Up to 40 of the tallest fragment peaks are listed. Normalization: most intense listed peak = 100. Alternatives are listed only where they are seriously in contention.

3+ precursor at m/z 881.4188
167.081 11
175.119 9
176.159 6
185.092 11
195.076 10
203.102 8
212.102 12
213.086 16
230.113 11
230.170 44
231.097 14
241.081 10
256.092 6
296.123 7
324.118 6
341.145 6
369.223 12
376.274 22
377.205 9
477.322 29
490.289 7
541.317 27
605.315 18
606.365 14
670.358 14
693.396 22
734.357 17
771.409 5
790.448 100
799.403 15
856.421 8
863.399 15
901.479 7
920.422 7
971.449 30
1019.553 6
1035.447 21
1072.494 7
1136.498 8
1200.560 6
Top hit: [TMT6plex]-M[Oxidation]LDEEGDTQTEETQPSETK[TMT6plex] [99%]
Modified residues: a TMT 6/10/11-plex tag on the N-terminus, oxidation on M1 and a TMT 6/10/11-plex tag on K19; Chemical formula: C102[13C]8H178N24[15N]2O46S; Calculated monoisotopic mass: 2641.2318 Da; Precursor error: +1.0 ppm; Share of listed intensity explained: 87%; Backbone bonds with an ion: 14 of 18; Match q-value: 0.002; Taxon: Homo sapiens
Peak identities:
167.081: internal PS-H2O
185.092: internal PS
203.102: internal TE-CO
212.102: internal TQ-H2O
213.086: internal TE-H2O
230.113: internal TQ
230.170: intact tag
231.097: internal TE
376.274: y1
377.205: b1
477.322: y2
490.289: b2
541.317: b3-CH4SO
605.315: b3
606.365: y3
670.358: b4-CH4SO
693.396: y4
734.357: b4
790.448: y5
799.403: b5-CH4SO
856.421: b6-CH4SO
863.399: b5
901.479: y6-NH3
920.422: b6
971.449: b7-CH4SO
1019.553: y7
1035.447: b7
1072.494: b8-CH4SO
1136.498: b8
1200.560: b9-CH4SO

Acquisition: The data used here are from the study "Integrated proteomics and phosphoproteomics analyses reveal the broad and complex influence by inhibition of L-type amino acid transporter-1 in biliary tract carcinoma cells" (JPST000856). Source organism: Homo sapiens. Experimental condition: strain: KKU-213; material: biliary tract cancer cells; extract: whole proteome. Peptides were generated by digestion with trypsin. Instrument = Q Exactive.